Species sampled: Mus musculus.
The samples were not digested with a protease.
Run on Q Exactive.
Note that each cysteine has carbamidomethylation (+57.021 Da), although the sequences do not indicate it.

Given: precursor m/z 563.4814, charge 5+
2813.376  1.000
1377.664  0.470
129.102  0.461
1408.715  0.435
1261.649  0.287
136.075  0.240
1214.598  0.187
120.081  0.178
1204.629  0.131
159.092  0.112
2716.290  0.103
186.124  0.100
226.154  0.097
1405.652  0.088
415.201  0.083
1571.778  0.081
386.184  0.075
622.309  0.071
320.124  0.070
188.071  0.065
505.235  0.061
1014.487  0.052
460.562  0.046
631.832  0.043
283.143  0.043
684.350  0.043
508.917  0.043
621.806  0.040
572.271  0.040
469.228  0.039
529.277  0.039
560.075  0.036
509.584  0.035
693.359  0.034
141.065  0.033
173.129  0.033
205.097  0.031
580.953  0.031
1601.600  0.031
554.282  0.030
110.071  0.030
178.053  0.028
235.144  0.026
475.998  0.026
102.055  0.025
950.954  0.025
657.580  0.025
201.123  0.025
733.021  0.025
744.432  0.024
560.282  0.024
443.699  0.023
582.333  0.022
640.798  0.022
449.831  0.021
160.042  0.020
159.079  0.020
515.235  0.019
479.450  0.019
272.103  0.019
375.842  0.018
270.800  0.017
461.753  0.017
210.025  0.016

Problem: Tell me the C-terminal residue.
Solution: W, tryptophan.

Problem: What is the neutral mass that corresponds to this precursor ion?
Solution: First m/z − 1.00728, then × 5: 2812.371 Da.

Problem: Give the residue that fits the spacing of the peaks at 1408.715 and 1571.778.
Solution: The spacing comes out at 163.063. That corresponds to tyrosine (Y), residue mass 163.063.

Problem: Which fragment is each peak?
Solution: [(102.055, "immonium E"), (120.081, "immonium F"), (136.075, "immonium Y"), (159.092, "immonium W"), (173.129, "internal VT-CO"), (186.124, "internal GK"), (201.123, "internal VT"), (205.097, "y1"), (226.154, "b2"), (320.124, "y2"), (386.184, "b3"), (443.699, "b7 2+"), (469.228, "b11 3+"), (505.235, "y4"), (560.075, "prec-NH3 5+"), (560.282, "prec-NH3 5+ isotope"), (572.271, "b9 2+"), (621.806, "b10 2+"), (1014.487, "b8"), (1214.598, "y20 2+"), (1261.649, "y11"), (1377.664, "a11"), (1405.652, "b11"), (1408.715, "y12"), (1571.778, "y13"), (2716.290, "y22"), (2813.376, "prec")]

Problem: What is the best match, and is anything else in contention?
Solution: PKCPKCDKEVYFAERVTSLGKDW (confidence 99%)

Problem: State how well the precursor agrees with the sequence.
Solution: Calc. m/z 563.4808, error +1.1 ppm.

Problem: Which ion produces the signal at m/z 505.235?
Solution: The peak at m/z 505.235 belongs to y4, i.e. the last 4 residues (GKDW), charge 1+.